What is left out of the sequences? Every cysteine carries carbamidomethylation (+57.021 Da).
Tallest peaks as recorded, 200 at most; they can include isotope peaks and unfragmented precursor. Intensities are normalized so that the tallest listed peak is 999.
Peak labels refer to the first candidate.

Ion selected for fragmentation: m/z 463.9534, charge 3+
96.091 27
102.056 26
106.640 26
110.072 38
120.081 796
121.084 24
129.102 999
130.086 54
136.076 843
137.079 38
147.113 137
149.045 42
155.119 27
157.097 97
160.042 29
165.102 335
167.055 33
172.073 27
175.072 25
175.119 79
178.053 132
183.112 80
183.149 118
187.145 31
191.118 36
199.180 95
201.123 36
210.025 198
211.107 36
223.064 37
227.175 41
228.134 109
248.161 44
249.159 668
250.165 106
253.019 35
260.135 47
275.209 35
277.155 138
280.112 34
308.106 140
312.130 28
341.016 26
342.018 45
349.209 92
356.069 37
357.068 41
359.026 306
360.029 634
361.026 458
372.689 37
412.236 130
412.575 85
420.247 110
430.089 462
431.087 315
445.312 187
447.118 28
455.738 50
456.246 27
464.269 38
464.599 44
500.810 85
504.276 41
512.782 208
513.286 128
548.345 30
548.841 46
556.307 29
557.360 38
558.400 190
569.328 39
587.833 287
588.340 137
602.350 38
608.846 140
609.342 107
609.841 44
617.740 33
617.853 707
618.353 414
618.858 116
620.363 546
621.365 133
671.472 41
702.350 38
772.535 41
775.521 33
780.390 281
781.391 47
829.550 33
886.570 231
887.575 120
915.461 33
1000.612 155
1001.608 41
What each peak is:
y1-H2O+	129.102
imm(Y)	136.076
a2+	249.159
y9+	886.570
y5+	558.400
y4+	445.312
y10+	1000.612
b2+	277.155
y1+	147.113
y9+ 13C	887.575
a2+ 13C	250.165
y10++	500.810
y1-NH3+	130.086
y11-NH3++	548.841
b4+	504.276
y10+ 13C	1001.608
y7+	772.535
y6+	671.472
y11++	557.360
imm(Y) 13C	137.079
b7-NH3+	702.350
y2+	275.209
y8+	829.550
y11-H2O++	548.345
Assignment: YILNGGTLLGLKK (confidence 99%)
Modified residues: none; Elemental formula: C65H112N16O17; Monoisotopic mass: 1388.8391 Da; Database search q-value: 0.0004; Protein's organism: Homo sapiens; Specificity: one end was not made by the enzyme; Order not shown by the fragments: Y1-I2, G10-L11

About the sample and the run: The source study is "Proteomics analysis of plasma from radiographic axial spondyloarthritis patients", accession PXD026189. Taxonomy: Homo sapiens. Experimental condition: material: depleted plasma; treatment: adalimumab; clinical group: axial spondyloarthritis, responder. The digesting enzyme was trypsin. Instrument used: Q Exactive HF.